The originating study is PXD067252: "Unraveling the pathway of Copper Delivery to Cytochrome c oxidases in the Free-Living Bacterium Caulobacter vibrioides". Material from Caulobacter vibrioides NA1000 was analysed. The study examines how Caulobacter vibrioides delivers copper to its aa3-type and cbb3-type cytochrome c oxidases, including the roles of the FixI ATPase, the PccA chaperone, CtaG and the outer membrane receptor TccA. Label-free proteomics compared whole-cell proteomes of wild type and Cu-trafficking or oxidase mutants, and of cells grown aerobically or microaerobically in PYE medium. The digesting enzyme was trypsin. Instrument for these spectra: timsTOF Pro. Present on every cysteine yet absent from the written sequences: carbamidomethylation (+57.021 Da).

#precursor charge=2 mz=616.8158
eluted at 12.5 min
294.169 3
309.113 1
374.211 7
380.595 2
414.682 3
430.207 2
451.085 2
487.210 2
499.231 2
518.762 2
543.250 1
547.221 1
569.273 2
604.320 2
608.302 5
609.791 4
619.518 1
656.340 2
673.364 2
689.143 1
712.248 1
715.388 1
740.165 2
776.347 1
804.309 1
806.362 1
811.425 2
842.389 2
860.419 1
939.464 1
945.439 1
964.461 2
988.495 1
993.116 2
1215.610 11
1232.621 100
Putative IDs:
#1 HREHALDQAR	0.90
PTMs: none
Precursor error: +0.0 ppm
Explained intensity: 70%
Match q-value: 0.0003
Organism: Caulobacter vibrioides
Observed mass: 1231.617 Da
Residues whose order the peaks leave open: H1-R2, E3-H4, A5-D7, Q8-R10
Fragment annotation:
294.169 3 "b(2)"
309.113 1 "?"
374.211 7 "y(3)"
380.595 2 "?"
414.682 3 "?"
430.207 2 "b(7)²⁺"
451.085 2 "?"
487.210 2 "?"
499.231 2 "?"
518.762 2 "?"
543.250 1 "b(4)-NH3"
547.221 1 "?"
569.273 2 "?"
604.320 2 "?"
608.302 5 "p-NH3²⁺"
609.791 4 "?"
619.518 1 "?"
656.340 2 "y(6)-NH3"
673.364 2 "y(6)"
689.143 1 "?"
712.248 1 "?"
715.388 1 "?"
740.165 2 "?"
776.347 1 "?"
804.309 1 "?"
806.362 1 "?"
811.425 2 "?"
842.389 2 "b(7)-NH3"
860.419 1 "?"
939.464 1 "y(8)"
945.439 1 "?"
964.461 2 "?"
988.495 1 "?"
993.116 2 "?"
1215.610 11 "?"
1232.621 100 "p"